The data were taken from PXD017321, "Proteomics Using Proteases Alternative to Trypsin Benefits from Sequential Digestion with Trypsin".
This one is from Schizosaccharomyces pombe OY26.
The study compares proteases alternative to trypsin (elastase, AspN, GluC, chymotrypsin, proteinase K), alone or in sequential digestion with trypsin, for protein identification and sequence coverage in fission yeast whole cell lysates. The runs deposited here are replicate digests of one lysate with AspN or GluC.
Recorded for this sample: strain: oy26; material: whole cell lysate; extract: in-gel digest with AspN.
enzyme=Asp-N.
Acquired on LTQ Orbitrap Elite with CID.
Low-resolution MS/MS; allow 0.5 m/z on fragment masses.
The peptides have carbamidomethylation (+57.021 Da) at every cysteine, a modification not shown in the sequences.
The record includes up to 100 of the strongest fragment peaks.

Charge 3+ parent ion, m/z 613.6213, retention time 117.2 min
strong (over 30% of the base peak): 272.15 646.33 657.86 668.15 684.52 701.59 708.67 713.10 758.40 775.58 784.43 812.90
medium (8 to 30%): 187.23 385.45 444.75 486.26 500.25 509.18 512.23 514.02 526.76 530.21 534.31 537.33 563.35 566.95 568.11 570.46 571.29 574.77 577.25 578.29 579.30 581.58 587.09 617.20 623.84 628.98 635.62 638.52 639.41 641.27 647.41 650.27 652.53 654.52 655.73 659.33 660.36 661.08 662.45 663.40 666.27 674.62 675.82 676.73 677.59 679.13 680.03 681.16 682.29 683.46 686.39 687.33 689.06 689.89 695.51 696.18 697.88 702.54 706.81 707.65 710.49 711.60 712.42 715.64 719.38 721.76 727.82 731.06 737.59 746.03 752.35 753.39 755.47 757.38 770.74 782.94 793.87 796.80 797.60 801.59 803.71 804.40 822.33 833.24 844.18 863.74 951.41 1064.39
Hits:
1) DVDSLEYELECTLPR, firm, 99%
Modifications: only the fixed ones | Elemental formula: C78H123N19O30S | Theoretical neutral mass: 1837.8404 Da | Intensity explained: 26% | Protein match: Cell wall biosynthesis/cell cycle regulator smi1 (smi1, O14362) | Measured neutral mass: 1837.842 Da | Residues the ladder does not order: D1-V2, S4-L5, L9-E10, P14-R15
Fragment ions: 272.15 (y2), 444.75 (y7++), 486.26 (y4), 512.23 (b5-H2O), 530.21 (b5), 641.27 (b6-H2O), 646.33 (y5), 647.41 (y5 13C), 659.33 (b6), 660.36 (b6 13C), 727.82 (b12++), 755.47 (y12++), 757.38 (y6-H2O), 758.40 (y6-NH3), 775.58 (b13-H2O++ or y6), 784.43 (b13++), 812.90 (y13++), 822.33 (b7), 951.41 (b8)